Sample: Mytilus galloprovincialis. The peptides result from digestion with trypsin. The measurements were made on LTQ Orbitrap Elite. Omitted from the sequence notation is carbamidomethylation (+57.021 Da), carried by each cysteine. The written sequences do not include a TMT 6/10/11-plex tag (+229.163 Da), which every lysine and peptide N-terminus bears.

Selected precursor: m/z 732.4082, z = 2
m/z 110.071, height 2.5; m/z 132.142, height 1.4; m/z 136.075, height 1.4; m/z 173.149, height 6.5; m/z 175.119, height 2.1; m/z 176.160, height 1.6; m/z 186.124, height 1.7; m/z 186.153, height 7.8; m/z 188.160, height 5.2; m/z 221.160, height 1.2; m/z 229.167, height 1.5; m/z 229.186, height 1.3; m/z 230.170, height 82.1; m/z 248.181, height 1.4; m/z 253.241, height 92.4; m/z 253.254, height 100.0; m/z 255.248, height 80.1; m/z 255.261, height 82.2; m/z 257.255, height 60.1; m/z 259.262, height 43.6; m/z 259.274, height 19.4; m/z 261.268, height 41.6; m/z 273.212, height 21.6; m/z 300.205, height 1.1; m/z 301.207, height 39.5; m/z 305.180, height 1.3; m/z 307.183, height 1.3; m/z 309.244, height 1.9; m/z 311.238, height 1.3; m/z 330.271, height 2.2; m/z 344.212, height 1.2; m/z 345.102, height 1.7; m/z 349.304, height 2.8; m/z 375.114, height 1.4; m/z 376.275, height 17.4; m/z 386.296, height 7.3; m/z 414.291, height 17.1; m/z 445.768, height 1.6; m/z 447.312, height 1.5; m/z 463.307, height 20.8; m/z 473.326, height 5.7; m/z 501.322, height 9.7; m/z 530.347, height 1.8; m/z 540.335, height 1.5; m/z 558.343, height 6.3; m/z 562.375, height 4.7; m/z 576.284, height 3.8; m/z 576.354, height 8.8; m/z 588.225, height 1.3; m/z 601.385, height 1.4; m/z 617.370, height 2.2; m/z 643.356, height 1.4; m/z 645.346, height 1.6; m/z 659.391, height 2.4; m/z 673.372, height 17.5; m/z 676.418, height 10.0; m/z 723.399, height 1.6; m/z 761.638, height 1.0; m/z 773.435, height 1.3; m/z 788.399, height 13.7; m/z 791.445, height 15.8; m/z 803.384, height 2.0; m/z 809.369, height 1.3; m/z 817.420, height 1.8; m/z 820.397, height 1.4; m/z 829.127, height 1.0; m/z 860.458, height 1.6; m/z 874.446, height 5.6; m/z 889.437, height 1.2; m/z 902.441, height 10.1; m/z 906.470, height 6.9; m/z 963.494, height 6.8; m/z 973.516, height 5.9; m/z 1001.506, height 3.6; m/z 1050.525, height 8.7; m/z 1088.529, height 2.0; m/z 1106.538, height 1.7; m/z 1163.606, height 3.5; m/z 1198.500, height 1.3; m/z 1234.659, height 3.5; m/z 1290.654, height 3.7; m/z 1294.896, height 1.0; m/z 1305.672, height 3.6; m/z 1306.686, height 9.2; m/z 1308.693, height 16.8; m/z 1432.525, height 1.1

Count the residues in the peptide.
Number of residues: 10.

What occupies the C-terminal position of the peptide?
That is lysine (K).

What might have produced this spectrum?
ALSGN(deam)DNVSK - 99%

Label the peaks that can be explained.
230.17 tag ion; 273.21 a1; 301.21 b1; 345.10 int(N(deam)DN); 375.11 int(SGN(deam)D); 376.28 y1; 386.30 a2; 414.29 b2; 463.31 y2; 473.33 a3; 501.32 b3; 530.35 a4; 540.34 b4-18; 558.34 b4; 562.38 y3; 659.39 y4-17; 673.37 b5; 676.42 y4; 723.40 parent-18^2; 773.44 y5-18; 788.40 b6; 791.45 y5; 874.45 a7; 889.44 y6-17; 902.44 b7; 906.47 y6; 963.49 y7; 973.52 a8; 1001.51 b8; 1050.53 y8; 1163.61 y9

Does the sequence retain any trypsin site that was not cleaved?
None.

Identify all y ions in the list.
y1, y2, y3, y4, y5, y6, y7, y8 and y9.

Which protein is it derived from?
Ribosome-binding protein 1 (MGAL_10B058790, A0A8B6CZE9), residues 205 to 214.

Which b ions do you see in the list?
b1, b2, b3, b4, b5, b6, b7 and b8.